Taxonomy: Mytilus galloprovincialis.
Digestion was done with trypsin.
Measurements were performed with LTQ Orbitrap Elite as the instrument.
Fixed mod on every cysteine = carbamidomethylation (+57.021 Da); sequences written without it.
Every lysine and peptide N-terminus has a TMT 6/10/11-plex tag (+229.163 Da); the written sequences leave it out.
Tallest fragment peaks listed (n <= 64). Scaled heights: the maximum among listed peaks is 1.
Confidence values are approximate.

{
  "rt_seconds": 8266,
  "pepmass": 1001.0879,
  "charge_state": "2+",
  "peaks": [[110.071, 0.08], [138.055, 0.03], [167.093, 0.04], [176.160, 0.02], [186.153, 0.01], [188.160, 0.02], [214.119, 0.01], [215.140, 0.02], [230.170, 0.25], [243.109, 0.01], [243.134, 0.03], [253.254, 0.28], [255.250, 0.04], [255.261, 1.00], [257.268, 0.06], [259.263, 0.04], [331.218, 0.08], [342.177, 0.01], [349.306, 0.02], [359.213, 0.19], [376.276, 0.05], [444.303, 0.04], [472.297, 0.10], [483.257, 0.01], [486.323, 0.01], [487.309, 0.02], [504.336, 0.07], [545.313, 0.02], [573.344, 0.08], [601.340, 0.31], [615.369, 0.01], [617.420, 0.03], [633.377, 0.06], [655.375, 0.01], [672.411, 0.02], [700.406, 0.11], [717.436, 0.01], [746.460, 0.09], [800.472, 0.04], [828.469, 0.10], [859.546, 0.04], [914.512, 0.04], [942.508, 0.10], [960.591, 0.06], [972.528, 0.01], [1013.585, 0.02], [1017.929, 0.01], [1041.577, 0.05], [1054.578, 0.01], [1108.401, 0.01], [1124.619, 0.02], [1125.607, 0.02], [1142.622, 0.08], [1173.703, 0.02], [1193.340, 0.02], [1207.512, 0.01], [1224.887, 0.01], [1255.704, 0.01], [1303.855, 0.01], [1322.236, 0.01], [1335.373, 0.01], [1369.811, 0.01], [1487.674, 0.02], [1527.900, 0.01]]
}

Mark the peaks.
376.276 is y1 | 504.336 is y2 | 633.377 is y3 | 746.460 is y4 | 859.546 is y5 | 960.591 is y6 | 1173.703 is y8 | 359.213 is b1 | 472.297 is b2 | 601.340 is b3 | 700.406 is b4 | 828.469 is b5 | 942.508 is b6 | 1041.577 is b7 | 1142.622 is b8 | 1255.704 is b9 | 486.323 is y2-H2O | 487.309 is y2-NH3 | 615.369 is y3-H2O | 1124.619 is b8-H2O | 1125.607 is b8-NH3 | 331.218 is a1 | 444.303 is a2 | 573.344 is a3 | 672.411 is a4 | 800.472 is a5 | 914.512 is a6 | 1013.585 is a7 | 214.119 is NV internal | 215.140 is TL internal | 243.109 is QN internal | 243.134 is LE internal | 342.177 is VQN internal | 230.170 is whole tag

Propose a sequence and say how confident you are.
ELEVQNVTLLEQK
Posterior probability: 99%